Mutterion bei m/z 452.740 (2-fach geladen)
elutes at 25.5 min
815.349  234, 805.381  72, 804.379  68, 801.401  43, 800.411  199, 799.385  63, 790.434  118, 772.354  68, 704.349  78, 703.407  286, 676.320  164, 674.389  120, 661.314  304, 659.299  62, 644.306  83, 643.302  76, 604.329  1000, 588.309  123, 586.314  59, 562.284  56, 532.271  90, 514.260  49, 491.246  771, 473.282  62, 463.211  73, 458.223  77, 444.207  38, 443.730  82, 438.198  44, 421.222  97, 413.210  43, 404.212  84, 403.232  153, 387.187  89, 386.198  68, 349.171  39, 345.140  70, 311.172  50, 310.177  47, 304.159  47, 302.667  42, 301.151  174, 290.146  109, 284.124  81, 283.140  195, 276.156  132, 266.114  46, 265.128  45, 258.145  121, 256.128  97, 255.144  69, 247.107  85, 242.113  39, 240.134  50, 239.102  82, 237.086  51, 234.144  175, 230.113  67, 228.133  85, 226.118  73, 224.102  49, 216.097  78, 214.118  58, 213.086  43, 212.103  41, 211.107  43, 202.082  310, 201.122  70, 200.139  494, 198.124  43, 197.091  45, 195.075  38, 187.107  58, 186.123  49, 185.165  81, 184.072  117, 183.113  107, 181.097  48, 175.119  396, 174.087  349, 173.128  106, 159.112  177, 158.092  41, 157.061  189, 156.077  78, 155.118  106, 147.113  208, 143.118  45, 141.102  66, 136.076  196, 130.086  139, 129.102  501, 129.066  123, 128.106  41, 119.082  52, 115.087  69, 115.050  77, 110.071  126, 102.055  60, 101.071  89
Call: NSVISQEK (confidence 99%)
Elemental formula: C37H65N11O15
Share of listed intensity explained: 43%
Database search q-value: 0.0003
From protein: Ectonucleoside triphosphate diphosphohydrolase 1 (Entpd1, P55772)
Measured neutral mass: 903.465 Da
Order not fixed by the main ion series: none
Annotated peaks: {"101.07": "Imm-Q", "102.06": "Imm-E", "129.10": "y1-18", "130.09": "y1-17", "147.11": "y1", "174.09": "a2", "184.07": "b2-18", "202.08": "b2", "258.15": "y2-18", "276.16": "y2", "283.14": "b3-18", "284.12": "b3-17", "301.15": "b3", "302.67": "y5^2", "345.14": "SQE internal", "386.20": "y3-18", "387.19": "y3-17", "404.21": "y3", "443.73": "precursor-18^2", "458.22": "ISQE internal", "491.25": "y4", "586.31": "y5-18", "604.33": "y5", "703.41": "y6", "790.43": "y7"}

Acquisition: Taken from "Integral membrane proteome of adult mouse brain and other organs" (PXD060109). Species of origin: Mus musculus. Membrane preparations extracted with 100 mM Na2CO3 pH 11, pellets solubilized in ComplexioLyte91, short SDS-PAGE, in-gel tryptic digestion; nanoLC C18 reversed-phase, LTQ Orbitrap XL (also Q Exactive HF-X), label-free quantification. Experimental condition: genotype: wild type; material: lung; extract: integral membrane fraction (carbonate-extracted); time: adult. Digestion protease: trypsin.